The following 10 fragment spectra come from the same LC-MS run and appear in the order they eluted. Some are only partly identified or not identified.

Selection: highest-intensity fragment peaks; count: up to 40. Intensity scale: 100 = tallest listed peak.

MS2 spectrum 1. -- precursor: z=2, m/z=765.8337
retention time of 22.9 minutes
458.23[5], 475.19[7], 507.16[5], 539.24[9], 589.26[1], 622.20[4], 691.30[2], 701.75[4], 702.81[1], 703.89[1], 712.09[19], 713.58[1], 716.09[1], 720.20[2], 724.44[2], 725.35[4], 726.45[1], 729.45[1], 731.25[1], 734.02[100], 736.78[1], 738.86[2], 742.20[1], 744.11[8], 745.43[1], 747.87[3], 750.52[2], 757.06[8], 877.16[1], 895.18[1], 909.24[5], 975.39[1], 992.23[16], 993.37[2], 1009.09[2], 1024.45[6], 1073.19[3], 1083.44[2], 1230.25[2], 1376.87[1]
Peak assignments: b7 (992.23) | y4 (539.24) | precursor-H2O++ (757.06) | b2 (458.23) | y9 (1073.19) | b7 M+1 (993.37)
Likeliest peptide: [+229.1629]-IDMSSNN[+0.9840]GC[+57.0215]M[+15.9949]R
Confidence: 0.30
Neutral mass: 1529.653 Da

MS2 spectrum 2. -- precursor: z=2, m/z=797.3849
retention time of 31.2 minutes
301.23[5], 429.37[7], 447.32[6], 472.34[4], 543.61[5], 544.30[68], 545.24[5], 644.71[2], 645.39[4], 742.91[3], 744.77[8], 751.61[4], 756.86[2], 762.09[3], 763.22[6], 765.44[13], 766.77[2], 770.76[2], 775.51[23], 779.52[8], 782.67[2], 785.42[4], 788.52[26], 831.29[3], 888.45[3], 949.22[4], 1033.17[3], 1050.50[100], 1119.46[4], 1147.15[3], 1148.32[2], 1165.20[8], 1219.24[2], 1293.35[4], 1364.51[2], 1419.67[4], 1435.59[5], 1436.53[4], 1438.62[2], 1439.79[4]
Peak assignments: y9 (1050.50) | b3 (544.30) | precursor-H2O++ (788.52) | y10 (1165.20) | b2 (429.37) | y7 (763.22) | b3 M+1 (545.24) | b1 (301.23) | b4 (645.39) | b11 (1419.67) | y4-NH3 (472.34) | b5 (831.29) | b6 (888.45)
Likeliest peptide: [+229.1629]-AQN[+0.9840]TWGC[+57.0215]GNSLR
Confidence: 0.99
Monoisotopic mass: 1592.7568 Da; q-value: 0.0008; Source protein: Prelamin-A/C (LMNA, P02545); Species: Homo sapiens; Neutral mass: 1592.755 Da

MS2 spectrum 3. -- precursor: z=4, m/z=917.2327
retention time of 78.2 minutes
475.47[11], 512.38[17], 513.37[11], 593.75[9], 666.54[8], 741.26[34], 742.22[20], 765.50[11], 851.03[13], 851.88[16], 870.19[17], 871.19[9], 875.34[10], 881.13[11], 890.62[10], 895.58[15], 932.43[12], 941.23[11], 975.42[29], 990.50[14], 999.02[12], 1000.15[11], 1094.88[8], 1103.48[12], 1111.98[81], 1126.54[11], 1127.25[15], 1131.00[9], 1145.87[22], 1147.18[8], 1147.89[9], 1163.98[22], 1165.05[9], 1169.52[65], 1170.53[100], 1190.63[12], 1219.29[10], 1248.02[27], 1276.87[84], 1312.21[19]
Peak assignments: b12 (1170.53) | y14++ (1111.98) | b7 (741.26) | y23+++ (975.42) | y18++ (1248.02) | b7 M+1 (742.22) | b8 (870.19) | b4 (512.38) | y16++ (1190.63) | y22+++ or y4-NH3 (932.43) | y12++ (999.02) | y4++ (475.47) | b9 (941.23) | y17++ (1219.29) | b8 M+1 (871.19) | b23++ (1131.00) | y15++ (1147.18)
Likeliest peptide: [+229.1629]-GPGAGGDEATAGGGSAPQPPRLEYYESEK[+229.1629]K[+229.1629] with an M+2 precursor
Confidence: 0.85
Monoisotopic mass: 3662.8785 Da; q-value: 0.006; Source protein: Insulin receptor substrate 2 (IRS2, Q9Y4H2); Species: Homo sapiens; Neutral mass: 3664.902 Da (M+2 peak)

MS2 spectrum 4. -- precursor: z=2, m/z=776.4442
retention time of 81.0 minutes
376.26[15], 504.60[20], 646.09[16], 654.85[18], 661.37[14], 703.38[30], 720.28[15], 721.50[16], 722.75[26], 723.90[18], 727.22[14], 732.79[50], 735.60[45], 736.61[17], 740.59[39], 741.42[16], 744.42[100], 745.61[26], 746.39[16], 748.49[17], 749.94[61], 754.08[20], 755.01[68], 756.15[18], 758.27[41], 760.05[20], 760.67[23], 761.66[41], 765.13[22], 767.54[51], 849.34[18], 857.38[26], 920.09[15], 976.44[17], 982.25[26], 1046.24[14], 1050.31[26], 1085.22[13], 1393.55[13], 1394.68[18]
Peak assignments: precursor-H2O++ (767.54) | y5 (703.38) | b5 (849.34) | y1 (376.26) | b4 (720.28)
Likeliest peptide: [+229.1629]-FETLQ[+0.9840]AQAGK[+229.1629]
Confidence: 0.45
Neutral mass: 1550.874 Da

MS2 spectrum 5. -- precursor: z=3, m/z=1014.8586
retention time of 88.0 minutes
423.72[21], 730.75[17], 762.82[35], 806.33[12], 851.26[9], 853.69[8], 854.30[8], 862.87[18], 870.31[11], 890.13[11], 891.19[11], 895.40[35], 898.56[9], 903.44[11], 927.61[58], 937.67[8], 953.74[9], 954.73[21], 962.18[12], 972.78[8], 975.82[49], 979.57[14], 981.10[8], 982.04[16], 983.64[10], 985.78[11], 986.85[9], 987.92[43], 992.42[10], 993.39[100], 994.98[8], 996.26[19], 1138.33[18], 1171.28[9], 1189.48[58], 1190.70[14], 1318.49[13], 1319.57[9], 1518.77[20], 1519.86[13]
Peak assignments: b13++ (927.61) | y9 (1189.48) | b14++ or b21+++ (975.82) | b10++ (762.82) | b4++ (423.72) | y12 (1518.77) | b12++ (862.87) | y10 (1318.49) | y12 M+1 (1519.86) | b11++ (806.33) | b5 (903.44) | y10 M+1 (1319.57)
Likeliest peptide: [+229.1629]-SGK[+229.1629]DGVM[+15.9949]EMN[+0.9840]SIEPAK[+229.1629]ETTTNV
Confidence: 0.55
Other possibilities: [+229.1629]-SGK[+229.1629]DGVMEM[+15.9949]N[+0.9840]SIEPAK[+229.1629]ETTTNV [0.30]
The fragments leave the site open.
Source protein: Solute carrier family 2, facilitated glucose transporter member 3 (SLC2A3, P11169); Species: Homo sapiens; Neutral mass: 3041.554 Da

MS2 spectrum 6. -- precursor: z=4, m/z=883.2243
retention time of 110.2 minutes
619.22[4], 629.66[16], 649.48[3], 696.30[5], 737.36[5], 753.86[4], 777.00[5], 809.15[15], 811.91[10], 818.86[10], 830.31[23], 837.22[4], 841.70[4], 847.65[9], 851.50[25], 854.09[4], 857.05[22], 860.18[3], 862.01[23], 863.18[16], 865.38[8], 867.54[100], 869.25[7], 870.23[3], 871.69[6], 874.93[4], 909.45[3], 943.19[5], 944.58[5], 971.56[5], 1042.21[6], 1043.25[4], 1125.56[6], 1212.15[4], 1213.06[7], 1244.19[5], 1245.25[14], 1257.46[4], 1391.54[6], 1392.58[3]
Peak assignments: b7 (830.31) | b13++ (857.05) | y14++ (811.91) | b9 (1042.21) | y20++ (1244.19) | b8 (943.19) | b9 M+1 (1043.25) | b4 (619.22) | y15++ (860.18)
Likeliest peptide: [+229.1629]-AC[+57.0215]SAPGGLVPSEK[+229.1629]PPMM[+15.9949]PQAQPAIPRPNR with an M+1 precursor
Confidence: 0.35
Other possibilities: [+229.1629]-AC[+57.0215]SAPGGLVPSEK[+229.1629]PPM[+15.9949]MPQAQPAIPRPNR with an M+1 precursor [0.35]
The fragments leave the site open.
Neutral mass: 3528.868 Da (M+1 peak)

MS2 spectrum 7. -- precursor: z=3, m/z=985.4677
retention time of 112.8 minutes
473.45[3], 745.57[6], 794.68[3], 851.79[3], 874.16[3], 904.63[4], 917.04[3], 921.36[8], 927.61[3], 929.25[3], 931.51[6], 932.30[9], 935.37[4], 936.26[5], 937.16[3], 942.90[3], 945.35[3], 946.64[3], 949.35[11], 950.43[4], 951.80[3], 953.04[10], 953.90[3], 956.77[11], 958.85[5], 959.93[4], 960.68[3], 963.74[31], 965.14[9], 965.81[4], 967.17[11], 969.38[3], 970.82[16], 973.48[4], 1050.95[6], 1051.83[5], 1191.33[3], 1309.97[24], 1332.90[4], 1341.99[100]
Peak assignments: b22++ (1341.99) | y17++ (956.77) | y9 (932.30) | b14++ (931.51) | b11++ (745.57)
Likeliest peptide: [+229.1629]-TAERELLM[+15.9949]NADVIC[+57.0215]C[+57.0215]TC[+57.0215]VGAGDPR with an M+1 precursor
Confidence: 0.80
Neutral mass: 2953.381 Da (M+1 peak)

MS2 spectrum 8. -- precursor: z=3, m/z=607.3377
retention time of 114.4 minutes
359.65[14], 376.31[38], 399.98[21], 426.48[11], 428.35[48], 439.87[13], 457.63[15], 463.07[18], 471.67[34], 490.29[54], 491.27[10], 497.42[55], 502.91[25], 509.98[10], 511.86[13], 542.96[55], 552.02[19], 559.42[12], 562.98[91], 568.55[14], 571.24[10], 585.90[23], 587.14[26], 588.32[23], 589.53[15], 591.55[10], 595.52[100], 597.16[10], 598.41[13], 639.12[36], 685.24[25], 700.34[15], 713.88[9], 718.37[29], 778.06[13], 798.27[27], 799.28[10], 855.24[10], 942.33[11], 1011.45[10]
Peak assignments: b9-H2O++ (542.96) | y2 (490.29) | b7++ (428.35) | y1 (376.31) | b8++ (471.67) | y4 (718.37) | b6 (798.27) | b5 (685.24) | b6++ (399.98) | b9++ (552.02) | y4-H2O (700.34) | y8++ (568.55) | y4++ (359.65) | y5++ (439.87) | y7++ (511.86) | b8 (942.33) | y2 M+1 (491.27) | b6 M+1 (799.28) | b12-H2O++ (713.88)
Likeliest peptide: [+229.1629]-AALEALGSC[+57.0215]LN[+0.9840]NK[+229.1629]
Confidence: 0.75
Other possibilities: [+229.1629]-AALEALGSC[+57.0215]LNN[+0.9840]K[+229.1629] [0.20]
The fragments leave the site open.
Source protein: Serine hydroxymethyltransferase, mitochondrial (SHMT2, P34897); Species: Homo sapiens; Neutral mass: 1818.991 Da

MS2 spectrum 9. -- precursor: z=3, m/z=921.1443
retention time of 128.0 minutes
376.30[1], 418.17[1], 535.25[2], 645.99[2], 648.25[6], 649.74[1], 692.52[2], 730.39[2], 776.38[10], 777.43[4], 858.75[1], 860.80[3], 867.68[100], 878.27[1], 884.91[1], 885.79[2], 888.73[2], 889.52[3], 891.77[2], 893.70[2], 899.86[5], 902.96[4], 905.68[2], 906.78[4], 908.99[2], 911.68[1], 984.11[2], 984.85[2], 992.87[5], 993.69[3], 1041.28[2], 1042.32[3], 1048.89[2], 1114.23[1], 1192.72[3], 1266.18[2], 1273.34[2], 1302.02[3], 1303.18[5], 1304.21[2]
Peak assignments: b5 (776.38) | b4 (648.25) | y19++ (992.87) | b5 M+1 (777.43) | y23++ (1192.72) | y16++ (860.80)
Likeliest peptide: [+229.1629]-FSALQPPAPSGSTPSTPVEFDSRR with an M+1 precursor
Confidence: 0.90
Monoisotopic mass: 2759.4081 Da; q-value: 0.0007; Source protein: Eukaryotic translation initiation factor 4 gamma 3 (EIF4G3, O43432); Species: Homo sapiens; Neutral mass: 2760.411 Da (M+1 peak)

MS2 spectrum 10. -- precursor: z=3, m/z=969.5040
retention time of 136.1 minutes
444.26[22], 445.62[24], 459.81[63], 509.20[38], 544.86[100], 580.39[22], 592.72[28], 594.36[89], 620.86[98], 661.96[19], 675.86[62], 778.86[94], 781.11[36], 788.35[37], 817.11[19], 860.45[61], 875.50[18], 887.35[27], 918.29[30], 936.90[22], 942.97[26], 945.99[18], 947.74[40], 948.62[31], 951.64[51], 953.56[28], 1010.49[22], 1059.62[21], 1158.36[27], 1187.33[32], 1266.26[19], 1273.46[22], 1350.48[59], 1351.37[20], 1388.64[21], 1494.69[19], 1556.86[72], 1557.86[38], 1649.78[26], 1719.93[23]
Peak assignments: b8++ (544.86) | y13++ (778.86) | b9++ (594.36) | y13 (1556.86) | b6++ (459.81) | b10++ (675.86) | y14++ (860.45) | b10 (1350.48) | b7++ (509.20) | y13 M+1 (1557.86) | y5 (788.35) | b5 (781.11) | b9 (1187.33) | b6 or b15++ (918.29) | b16++ (953.56) | y6 (887.35) | y9 (1158.36) | y14 (1719.93) | y16-NH3++ or y16-H2O++ (936.90) | y10 (1273.46) | y6++ (444.26) | b17++ (1010.49) | y11 (1388.64) | b18++ (1059.62) | b10 M+1 (1351.37) | b22++ (1266.26) | b13++ (817.11) | y16++ (945.99)
Likeliest peptide: [+229.1629]-YESGDHVAVYPAN[+0.9840]DSALVNQLGK[+229.1629]
Confidence: 0.95
Monoisotopic mass: 2905.4863 Da; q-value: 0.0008; Source protein: NADPH--cytochrome P450 reductase (POR, P16435); Species: Homo sapiens; Neutral mass: 2905.490 Da

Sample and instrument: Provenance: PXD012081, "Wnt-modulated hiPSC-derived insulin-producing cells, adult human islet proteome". Organism of origin: Homo sapiens. Sample conditions: run type: fraction series; material: hiPSC-derived pancreatic endocrine cells and adult pancreatic islets (mixed in TMT pool); extract: basic pH reversed-phase peptide fraction. Proteolysis was carried out with trypsin. Fragmentation was carried out by CID, with Orbitrap Fusion as the instrument. Fragment m/z values are accurate only to about 0.5.